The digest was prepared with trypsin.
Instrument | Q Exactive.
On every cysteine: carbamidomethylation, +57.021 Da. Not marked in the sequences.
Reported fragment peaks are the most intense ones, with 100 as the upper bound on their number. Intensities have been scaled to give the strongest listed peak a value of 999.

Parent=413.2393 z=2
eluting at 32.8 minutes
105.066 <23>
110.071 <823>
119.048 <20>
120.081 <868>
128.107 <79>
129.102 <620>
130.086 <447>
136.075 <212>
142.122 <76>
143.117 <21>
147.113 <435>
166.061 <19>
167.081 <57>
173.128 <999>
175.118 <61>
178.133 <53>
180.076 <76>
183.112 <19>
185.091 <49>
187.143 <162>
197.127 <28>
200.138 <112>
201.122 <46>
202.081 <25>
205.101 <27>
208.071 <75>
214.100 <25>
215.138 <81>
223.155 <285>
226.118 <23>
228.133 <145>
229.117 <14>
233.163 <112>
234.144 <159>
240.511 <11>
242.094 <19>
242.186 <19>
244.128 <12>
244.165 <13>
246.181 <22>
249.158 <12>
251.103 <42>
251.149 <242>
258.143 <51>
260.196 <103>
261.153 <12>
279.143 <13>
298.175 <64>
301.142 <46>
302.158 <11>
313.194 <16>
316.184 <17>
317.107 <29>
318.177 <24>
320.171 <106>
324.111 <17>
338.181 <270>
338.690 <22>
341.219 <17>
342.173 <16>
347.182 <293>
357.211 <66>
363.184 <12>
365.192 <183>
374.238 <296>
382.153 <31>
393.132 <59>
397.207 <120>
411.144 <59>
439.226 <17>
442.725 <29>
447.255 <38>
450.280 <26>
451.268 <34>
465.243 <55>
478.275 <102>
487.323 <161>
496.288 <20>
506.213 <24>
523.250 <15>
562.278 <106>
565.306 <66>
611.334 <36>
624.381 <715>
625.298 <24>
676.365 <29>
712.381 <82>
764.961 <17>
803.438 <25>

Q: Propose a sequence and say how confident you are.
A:
1. ITTLYSK - 99%

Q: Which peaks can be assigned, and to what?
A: y1 = 147.11; y2 = 234.14; y3 = 397.21; y5 = 611.33; y6 = 712.38; b2 = 215.14; b3 = 316.18; y1-H2O = 129.10; y1-NH3 = 130.09; b2-H2O = 197.13; b3-H2O = 298.18; a2 = 187.14; imm Y = 136.08
Another precursor seems to contribute: SIHINLK/2 at m/z 412.75, with b2 = 201.12; y2 = 260.20; b3 = 338.18; y3 = 374.24; y4 = 487.32; b5 = 565.31; y5 = 624.38